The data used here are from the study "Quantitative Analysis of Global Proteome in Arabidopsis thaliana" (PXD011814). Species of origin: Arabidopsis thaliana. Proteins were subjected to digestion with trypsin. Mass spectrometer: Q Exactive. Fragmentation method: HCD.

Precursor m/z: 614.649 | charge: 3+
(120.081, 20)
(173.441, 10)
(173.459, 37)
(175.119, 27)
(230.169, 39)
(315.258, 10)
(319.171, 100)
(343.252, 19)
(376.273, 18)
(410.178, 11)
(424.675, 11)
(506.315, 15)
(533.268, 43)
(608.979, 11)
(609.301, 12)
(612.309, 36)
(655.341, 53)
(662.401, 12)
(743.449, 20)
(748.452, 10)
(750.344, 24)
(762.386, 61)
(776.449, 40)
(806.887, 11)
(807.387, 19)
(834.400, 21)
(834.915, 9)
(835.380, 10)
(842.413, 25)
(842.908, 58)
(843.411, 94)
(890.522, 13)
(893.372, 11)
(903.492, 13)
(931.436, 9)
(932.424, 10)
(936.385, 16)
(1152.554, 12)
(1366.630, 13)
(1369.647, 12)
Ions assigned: y3+ 319.171, y5+ 533.268, b5+ 776.449, whole tag 230.169, y1+ 175.119, y13++ 750.344, b1+ 343.252, y8-NH3+ 936.385, b2+ 506.315, b4+ 662.401, prec-NH3+++ 608.979, a5+ 748.452, a1+ 315.258
Candidate sequences:
1. (tmt)-IYVGNLPWDVDSGR plus a sodium ion in place of a proton (+21.982 Da), site not determined: 90%
Neutral mass: 1840.925 Da